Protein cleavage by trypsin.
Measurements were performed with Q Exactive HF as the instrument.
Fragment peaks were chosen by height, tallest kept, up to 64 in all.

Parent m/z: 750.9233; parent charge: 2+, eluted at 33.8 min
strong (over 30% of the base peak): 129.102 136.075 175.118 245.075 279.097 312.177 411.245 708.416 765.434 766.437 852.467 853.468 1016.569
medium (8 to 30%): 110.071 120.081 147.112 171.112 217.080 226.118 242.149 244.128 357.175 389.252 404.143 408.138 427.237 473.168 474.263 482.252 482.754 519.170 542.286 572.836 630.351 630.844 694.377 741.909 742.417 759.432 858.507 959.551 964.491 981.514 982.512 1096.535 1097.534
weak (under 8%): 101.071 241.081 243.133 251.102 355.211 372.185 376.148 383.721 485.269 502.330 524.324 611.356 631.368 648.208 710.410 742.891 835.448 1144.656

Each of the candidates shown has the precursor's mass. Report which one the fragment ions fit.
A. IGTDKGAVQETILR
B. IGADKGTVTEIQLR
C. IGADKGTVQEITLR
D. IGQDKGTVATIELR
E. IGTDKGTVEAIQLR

C, which is IGADKGTVQEITLR. Number of matched b and y ions: 8 for A, 15 for B, 18 for C, 6 for D and 3 for E.

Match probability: 99%
Peak identities:
101.071,immonium Q
171.112,b2
175.118,y1
242.149,b3
357.175,b4
372.185,GADK internal
389.252,y3
485.269,b5
502.330,y4
542.286,b6
572.836,y10 2+
630.351,y11 2+
631.368,y5
694.377,y13 2+
741.909,p-H2O 2+
742.417,b8
759.432,y6
852.467,b9-H2O
858.507,y7
959.551,y8
1016.569,y9
1144.656,y10